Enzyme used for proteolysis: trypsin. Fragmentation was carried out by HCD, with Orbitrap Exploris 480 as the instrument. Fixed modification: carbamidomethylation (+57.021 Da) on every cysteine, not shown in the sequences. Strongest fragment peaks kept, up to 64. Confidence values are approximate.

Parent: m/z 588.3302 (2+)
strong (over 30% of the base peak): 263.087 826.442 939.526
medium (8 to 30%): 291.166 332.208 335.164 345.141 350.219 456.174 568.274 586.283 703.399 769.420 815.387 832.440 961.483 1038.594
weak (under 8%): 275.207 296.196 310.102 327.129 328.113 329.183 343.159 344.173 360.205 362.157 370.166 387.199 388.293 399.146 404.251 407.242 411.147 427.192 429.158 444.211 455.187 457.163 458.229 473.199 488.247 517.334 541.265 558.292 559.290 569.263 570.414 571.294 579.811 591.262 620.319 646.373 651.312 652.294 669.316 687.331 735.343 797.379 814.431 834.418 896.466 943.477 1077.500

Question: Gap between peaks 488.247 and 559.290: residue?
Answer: A difference of 71.043 is observed; it matches alanine (A), residue mass 71.037.

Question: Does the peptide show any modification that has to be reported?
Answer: No, none to report.

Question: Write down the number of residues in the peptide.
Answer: Number of residues: 11.

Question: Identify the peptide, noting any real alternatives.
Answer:
* HVIGPIATPDR (almost certain)

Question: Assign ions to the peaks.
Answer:
| m/z | ion |
|---|---|
| 387.199 | y_3 |
| 488.247 | y_4 |
| 559.290 | y_5 |
| 769.420 | y_7 |
| 826.442 | y_8 |
| 939.526 | y_9 |
| 1038.594 | y_10 |
| 350.219 | b_3 |
| 407.242 | b_4 |
| 332.208 | b_3-H2O |
| 579.811 | parent-NH3²⁺ |
Apparently also in the isolation window: VGGEVDALCTR [z=2] - b_4 343.159, y_5 620.319, y_6 735.343, y_7 834.418, y_10 1077.500